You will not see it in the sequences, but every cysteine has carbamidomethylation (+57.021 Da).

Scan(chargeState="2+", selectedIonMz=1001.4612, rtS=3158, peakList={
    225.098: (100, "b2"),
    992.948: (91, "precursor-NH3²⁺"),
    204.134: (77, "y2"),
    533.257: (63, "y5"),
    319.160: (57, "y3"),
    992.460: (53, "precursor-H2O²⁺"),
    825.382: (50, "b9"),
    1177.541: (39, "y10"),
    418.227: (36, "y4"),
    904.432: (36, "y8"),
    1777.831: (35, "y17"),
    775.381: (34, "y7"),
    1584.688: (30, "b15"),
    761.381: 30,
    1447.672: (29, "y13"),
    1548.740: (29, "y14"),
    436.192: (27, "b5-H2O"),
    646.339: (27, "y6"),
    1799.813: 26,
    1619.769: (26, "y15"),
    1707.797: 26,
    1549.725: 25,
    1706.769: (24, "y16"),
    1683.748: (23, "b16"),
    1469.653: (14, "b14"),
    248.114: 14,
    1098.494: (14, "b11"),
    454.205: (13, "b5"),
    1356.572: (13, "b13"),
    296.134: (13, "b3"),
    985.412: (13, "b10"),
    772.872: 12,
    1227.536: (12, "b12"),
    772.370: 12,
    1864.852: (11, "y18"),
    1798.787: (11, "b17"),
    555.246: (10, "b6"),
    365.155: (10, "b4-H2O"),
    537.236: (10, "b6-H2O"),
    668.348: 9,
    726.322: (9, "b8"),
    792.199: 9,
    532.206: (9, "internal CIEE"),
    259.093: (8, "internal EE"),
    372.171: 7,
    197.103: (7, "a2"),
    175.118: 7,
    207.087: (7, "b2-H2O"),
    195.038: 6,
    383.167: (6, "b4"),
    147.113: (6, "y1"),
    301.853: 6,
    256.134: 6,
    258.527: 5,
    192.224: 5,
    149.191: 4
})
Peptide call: HSASATGNVCIEEIDVDGK
Chance of being right: 99%
Competing matches: n/a
PTMs: only the fixed ones | Chemical formula: C81H132N24O33S | Precursor error: -1.5 ppm | Explained intensity: 84% | From protein: Lamin-B1 (LMNB1, P20700) | Taxon: Homo sapiens | Order taken from the database: G7-N8

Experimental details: The sample comes from Homo sapiens. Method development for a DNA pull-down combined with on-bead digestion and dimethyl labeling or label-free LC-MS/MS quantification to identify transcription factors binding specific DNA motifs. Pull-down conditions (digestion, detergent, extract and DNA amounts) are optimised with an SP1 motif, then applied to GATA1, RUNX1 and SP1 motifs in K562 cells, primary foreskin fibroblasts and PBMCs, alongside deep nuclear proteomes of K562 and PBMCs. Fragmentation was carried out by HCD.